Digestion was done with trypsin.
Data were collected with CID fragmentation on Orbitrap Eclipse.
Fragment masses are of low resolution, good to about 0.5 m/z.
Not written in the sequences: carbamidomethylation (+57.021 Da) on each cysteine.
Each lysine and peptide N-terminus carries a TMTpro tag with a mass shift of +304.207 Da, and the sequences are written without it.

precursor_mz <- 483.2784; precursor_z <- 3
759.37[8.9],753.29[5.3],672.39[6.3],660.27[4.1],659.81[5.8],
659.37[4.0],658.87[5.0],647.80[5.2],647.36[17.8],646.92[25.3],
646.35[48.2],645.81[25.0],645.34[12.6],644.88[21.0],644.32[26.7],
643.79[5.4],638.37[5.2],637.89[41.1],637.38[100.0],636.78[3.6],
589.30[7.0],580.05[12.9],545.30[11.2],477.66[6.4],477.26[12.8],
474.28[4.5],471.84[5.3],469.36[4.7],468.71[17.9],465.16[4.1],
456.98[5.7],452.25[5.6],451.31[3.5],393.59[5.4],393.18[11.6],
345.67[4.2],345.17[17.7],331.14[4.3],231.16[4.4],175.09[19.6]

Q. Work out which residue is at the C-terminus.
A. Arginine, written R.

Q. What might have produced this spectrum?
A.
  RVEITGPTDR: 99%

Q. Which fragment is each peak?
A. y1 at 175.09 | y5 at 545.30 | y6 at 646.35 | y7 at 759.37 | b1^2 at 231.16 | b3^2 at 345.17 | b5^2 at 452.25 | b8^2 at 580.05 | b9^2 at 637.38 | b3-NH3 at 672.39 | p-H2O^3 at 477.26

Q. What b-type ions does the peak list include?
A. b1, b3, b5, b8 and b9.

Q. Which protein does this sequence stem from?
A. Malate synthase (J4032_12255, A0ABY3WJ87), residues 91 to 100; the same sequence is also encoded elsewhere (other genes: 1).

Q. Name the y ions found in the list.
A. y1, y5, y6 and y7.

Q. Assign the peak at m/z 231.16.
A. m/z 231.16 = b1^2; the first residue (R), charge 2+.